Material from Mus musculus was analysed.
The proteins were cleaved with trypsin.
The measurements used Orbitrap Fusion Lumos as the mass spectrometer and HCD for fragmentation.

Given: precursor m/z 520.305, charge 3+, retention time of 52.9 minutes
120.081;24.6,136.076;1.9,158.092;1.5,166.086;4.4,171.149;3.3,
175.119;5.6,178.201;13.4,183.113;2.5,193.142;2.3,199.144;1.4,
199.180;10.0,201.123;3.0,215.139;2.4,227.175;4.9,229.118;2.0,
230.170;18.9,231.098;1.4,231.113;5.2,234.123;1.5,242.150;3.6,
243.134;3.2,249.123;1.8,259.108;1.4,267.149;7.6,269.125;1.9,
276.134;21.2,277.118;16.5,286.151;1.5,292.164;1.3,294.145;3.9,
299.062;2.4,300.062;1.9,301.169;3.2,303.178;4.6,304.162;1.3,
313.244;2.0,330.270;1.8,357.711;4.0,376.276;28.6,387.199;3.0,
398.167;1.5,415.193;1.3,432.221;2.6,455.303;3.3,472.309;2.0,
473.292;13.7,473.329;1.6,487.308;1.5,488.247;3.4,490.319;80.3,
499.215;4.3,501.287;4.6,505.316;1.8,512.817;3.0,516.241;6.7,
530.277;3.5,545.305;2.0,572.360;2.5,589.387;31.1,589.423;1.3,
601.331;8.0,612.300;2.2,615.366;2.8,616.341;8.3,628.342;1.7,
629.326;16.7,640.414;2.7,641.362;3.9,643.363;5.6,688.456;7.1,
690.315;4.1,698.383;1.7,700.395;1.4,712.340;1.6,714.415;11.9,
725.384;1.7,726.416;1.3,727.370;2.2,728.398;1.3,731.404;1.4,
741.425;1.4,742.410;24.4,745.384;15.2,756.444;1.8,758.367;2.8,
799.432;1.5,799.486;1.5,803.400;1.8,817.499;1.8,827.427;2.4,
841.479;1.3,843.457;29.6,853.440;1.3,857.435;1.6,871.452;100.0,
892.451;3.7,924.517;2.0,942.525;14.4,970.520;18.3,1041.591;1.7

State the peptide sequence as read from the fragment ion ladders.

The neutral mass is 1557.893 Da for the 3+ precursor at m/z 520.305.

y series (read from the C-terminus; start 19.018, water plus a proton):
y1 376.276: +357.258 = K(+229.16)
y2 490.319: +114.043 = N
y3 589.387: +99.068 = V
y4 688.456: +99.069 = V
y5 817.499: +129.043 = E
How far from the last y ion to MH+? 741.40 = a stretch of undetermined residues

Start at 1.007 (a proton) and follow the b series from the N-terminus:
b2 231.098: +230.091 = a mass that would fit E + T, or M + V
b3 387.199: +156.101 = R
b4 516.241: +129.042 = E
b5 629.326: +113.085 = L/I
b6 742.410: +113.084 = L/I
b7 871.452: +129.042 = E
b8 970.520: +99.068 = V
Step from the final b ion to the whole peptide (MH+ - H2O): 570.37 = a stretch of undetermined residues

What the steps support is [gap 230.091]RELLEVVNK(tmt); they leave the rest open. Read L as L or I.

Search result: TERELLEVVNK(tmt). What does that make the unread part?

230.091 = TE (calculated 230.090)
Peptide mass: 1557.893 Da (calculated).

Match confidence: 0.99
Fragment ions: {"y(1)": 376.28, "y(2)": 490.32, "y(3)": 589.39, "y(4)": 688.46, "y(5)": 817.50, "b(2)": 231.10, "b(3)": 387.20, "b(4)": 516.24, "b(5)": 629.33, "b(6)": 742.41, "b(7)": 871.45, "b(8)": 970.52, "y(2)-H2O": 472.31, "y(2)-NH3": 473.29, "y(3)-NH3": 572.36, "y(5)-H2O": 799.49, "b(4)-NH3": 499.22, "b(5)-NH3": 612.30, "b(6)-NH3": 725.38, "b(7)-H2O": 853.44, "a(4)": 488.25, "a(5)": 601.33, "a(6)": 714.42, "a(7)": 843.46, "a(8)": 942.53, "VV-CO internal": 171.15, "VV internal": 199.14, "LL-CO internal": 199.18, "EV-CO internal": 201.12, "EL-CO internal": 215.14, "LL internal": 227.18, "EV internal": 229.12, "EL internal": 243.13, "ER internal": 286.15, "ERE internal": 415.19, "intact tag": 230.17}